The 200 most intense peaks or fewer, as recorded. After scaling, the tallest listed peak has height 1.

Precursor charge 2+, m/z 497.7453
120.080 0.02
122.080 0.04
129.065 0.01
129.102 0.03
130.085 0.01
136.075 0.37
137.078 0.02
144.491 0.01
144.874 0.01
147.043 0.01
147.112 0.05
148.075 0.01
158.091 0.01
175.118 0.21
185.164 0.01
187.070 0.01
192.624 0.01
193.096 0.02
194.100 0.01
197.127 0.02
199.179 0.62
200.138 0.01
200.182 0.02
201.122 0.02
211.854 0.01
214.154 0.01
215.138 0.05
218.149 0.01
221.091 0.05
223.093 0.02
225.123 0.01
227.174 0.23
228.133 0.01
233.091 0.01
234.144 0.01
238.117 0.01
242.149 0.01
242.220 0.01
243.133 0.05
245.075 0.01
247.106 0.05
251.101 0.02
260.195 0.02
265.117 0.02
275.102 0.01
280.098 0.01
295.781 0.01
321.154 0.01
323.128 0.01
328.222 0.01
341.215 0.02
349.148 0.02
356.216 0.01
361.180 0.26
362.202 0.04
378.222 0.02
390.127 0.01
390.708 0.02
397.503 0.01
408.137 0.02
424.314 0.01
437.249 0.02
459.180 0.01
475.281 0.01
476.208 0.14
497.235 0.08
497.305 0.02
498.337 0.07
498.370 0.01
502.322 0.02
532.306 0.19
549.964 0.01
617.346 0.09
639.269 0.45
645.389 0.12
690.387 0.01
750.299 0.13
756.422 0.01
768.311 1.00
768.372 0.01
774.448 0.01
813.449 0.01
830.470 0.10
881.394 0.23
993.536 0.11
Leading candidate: LLEYDADR (firm)
Mods: none
Formula: C43H67N11O16
Monoisotopic mass: 993.4767 Da
Precursor error: -0.7 ppm
Cleavages seen: 6 of 7
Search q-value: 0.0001
Residues whose order the peaks leave open: A6-D7
What each peak is: Imm-Y (136.075), Imm-Y 13C (137.078), y_1-NH3 (158.091), y_1 (175.118), int(DA) (187.070), a_2 (199.179), a_2 13C (200.182), int(LE-CO) (215.138), int(LE-H2O) (225.123), b_2 (227.174), int(LE) (243.133), a_3 (328.222), b_3 (356.216), y_3 (361.180), int(EYD-H2O) (390.127), int(EYD) (408.137), y_4-NH3 (459.180), y_4 (476.208), y_5 (639.269), y_6-H2O (750.299), y_6 (768.311), y_7 (881.394)

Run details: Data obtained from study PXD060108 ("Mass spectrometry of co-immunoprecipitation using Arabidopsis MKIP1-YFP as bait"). Organism(s): Arabidopsis thaliana. The sample: strain: Col-0; extract: anti-YFP co-immunoprecipitate. Enzymatic digestion was performed using trypsin. The mass spectrometer used for acquisition was Q Exactive. Note that fragments of known charge are reported as if singly charged.